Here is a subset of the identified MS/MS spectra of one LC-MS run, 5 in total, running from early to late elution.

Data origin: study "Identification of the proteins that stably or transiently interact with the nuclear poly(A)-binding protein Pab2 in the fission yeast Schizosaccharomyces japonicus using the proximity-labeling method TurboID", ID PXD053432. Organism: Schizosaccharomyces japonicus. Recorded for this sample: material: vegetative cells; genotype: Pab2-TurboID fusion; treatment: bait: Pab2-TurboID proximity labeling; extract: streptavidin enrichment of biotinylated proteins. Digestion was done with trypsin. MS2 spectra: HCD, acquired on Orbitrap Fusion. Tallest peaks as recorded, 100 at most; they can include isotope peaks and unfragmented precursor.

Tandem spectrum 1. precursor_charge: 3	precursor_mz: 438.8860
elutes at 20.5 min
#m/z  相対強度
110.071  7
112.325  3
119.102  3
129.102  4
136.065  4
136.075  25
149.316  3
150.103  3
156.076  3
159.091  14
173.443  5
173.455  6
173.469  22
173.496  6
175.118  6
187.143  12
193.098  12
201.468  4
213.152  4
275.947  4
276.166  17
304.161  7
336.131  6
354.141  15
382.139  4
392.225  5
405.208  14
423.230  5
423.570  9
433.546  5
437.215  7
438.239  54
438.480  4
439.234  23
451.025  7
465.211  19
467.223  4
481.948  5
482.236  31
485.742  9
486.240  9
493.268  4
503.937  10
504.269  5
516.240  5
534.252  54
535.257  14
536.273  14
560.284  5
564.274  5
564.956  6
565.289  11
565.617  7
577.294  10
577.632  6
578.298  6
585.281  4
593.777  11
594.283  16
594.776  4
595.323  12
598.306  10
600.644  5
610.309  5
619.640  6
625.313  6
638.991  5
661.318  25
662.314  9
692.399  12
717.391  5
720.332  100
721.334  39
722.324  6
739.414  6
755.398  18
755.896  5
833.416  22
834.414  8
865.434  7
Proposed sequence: KSEHIWEETR
Posterior probability: 0.99
Close rivals: nothing close
Calculated monoisotopic mass: 1313.6364 Da
Share of listed intensity explained: 47%
Taxon: Schizosaccharomyces japonicus
Assigned peaks: [(110.071, "immonium H"), (159.091, "immonium W"), (175.118, "y1"), (276.166, "y2"), (336.131, "internal SEH-H2O"), (354.141, "internal SEH"), (405.208, "y3"), (465.211, "b4-NH3"), (467.223, "internal SEHI"), (482.236, "b4"), (485.742, "y7++"), (486.240, "y7++ isotope"), (516.240, "y4-H2O"), (534.252, "y4"), (535.257, "y4 isotope"), (593.777, "y9++"), (594.283, "y9++ isotope"), (595.323, "b5"), (720.332, "y5"), (721.334, "y5 isotope"), (833.416, "y6"), (834.414, "y6 isotope")]

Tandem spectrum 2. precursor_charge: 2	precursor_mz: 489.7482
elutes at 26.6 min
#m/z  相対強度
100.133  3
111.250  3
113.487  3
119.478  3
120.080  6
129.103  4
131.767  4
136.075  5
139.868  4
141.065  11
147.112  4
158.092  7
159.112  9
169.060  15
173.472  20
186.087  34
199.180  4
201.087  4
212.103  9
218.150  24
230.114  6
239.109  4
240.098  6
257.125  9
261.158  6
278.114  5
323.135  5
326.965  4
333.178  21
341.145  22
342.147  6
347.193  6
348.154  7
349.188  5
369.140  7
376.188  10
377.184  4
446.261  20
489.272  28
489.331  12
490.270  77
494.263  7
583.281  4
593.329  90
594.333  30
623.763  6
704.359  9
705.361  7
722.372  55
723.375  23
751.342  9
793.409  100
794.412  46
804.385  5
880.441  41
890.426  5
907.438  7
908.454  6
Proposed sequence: ANAEFLDAK
Posterior probability: 0.99
Close rivals: nothing close
Calculated monoisotopic mass: 977.4818 Da
Share of listed intensity explained: 61%
Taxon: Schizosaccharomyces japonicus
Assigned peaks: [(120.080, "immonium F"), (129.103, "y1-H2O"), (147.112, "y1"), (158.092, "a2"), (169.060, "b2-NH3"), (186.087, "b2"), (201.087, "internal AE"), (218.150, "y2"), (240.098, "b3-NH3"), (257.125, "b3"), (261.158, "internal FL"), (333.178, "y3"), (348.154, "internal AEF"), (369.140, "b4-NH3"), (376.188, "internal FLD"), (446.261, "y4"), (593.329, "y5"), (594.333, "y5 isotope"), (704.359, "y6-H2O"), (705.361, "y6-H2O isotope"), (722.372, "y6"), (723.375, "y6 isotope"), (793.409, "y7"), (794.412, "y7 isotope"), (890.426, "y8-NH3")]

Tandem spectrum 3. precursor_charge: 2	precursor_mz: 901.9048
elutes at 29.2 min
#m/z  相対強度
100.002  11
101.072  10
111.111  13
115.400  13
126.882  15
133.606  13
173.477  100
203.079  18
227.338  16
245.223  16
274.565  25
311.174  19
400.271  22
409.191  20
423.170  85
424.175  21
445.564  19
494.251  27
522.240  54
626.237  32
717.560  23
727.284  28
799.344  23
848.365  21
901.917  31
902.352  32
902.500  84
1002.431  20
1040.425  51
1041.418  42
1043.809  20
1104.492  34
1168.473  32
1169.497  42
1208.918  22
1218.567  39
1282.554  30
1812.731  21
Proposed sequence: M(+15.99)FQVIQNQATGC(+57.02)SM(+15.99)R
Posterior probability: 0.99
Close rivals: nothing close
Calculated monoisotopic mass: 1801.7910 Da
Share of listed intensity explained: 32%
Assigned peaks: [(101.072, "immonium Q"), (409.191, "y3"), (423.170, "b3"), (424.175, "b3 isotope"), (522.240, "b4"), (626.237, "y5"), (727.284, "y6"), (1040.425, "y9"), (1104.492, "y10-CH4SO"), (1168.473, "y10")]

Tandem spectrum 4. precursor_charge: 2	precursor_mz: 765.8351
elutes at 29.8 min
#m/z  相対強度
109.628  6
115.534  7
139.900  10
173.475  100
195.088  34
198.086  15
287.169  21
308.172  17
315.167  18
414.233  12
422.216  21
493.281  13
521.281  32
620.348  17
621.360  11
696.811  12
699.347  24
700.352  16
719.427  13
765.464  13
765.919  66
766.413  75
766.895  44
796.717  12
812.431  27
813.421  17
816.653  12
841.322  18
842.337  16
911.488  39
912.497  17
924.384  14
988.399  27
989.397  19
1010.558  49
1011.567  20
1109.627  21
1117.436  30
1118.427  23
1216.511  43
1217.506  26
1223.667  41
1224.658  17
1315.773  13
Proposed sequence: GTGVVEFSTEDDM(+15.99)K
Posterior probability: 0.90
Close rivals: nothing close
Calculated monoisotopic mass: 1529.6556 Da
Share of listed intensity explained: 21%
Taxon: Schizosaccharomyces japonicus
Assigned peaks: [(198.086, "b3-H2O"), (287.169, "a4"), (315.167, "b4"), (414.233, "b5"), (841.322, "y7"), (988.399, "y8"), (989.397, "y8 isotope"), (1117.436, "y9"), (1216.511, "y10"), (1217.506, "y10 isotope")]
Likely also present: GHINVVVIGHVDSGK, 2+, precursor 765.92. Ions: b2 195.088, b3 308.172, b4 422.216, b5 521.281, b6 620.348, y7 699.347, y8 812.431, y10 1010.558, y11 1109.627

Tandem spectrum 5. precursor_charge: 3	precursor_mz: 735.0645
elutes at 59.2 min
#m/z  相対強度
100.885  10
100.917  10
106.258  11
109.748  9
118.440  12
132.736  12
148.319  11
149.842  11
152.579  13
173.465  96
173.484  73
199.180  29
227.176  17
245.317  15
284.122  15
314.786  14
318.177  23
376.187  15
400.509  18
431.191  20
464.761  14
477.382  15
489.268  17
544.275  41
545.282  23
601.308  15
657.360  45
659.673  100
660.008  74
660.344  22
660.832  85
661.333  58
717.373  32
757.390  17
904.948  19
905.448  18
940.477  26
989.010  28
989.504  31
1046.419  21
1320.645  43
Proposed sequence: LIPADFLIPLESHNPIDGNK
Posterior probability: 0.90
Close rivals: nothing close
Calculated monoisotopic mass: 2202.1685 Da
Share of listed intensity explained: 68%
Taxon: Schizosaccharomyces japonicus
Assigned peaks: [(199.180, "a2"), (227.176, "b2"), (284.122, "internal PAD"), (318.177, "y3"), (376.187, "internal DFL"), (431.191, "internal PADF"), (489.268, "internal DFLI"), (544.275, "internal PADFL"), (545.282, "internal PADFL isotope"), (657.360, "b6"), (659.673, "y18+++"), (660.008, "y18+++ isotope"), (660.344, "y18+++ 2nd isotope"), (660.832, "y12++"), (661.333, "y12++ isotope"), (717.373, "y13++"), (757.390, "y7"), (904.948, "y16++"), (905.448, "y16++ isotope"), (940.477, "y17++"), (989.010, "y18++"), (989.504, "y18++ isotope"), (1320.645, "y12")]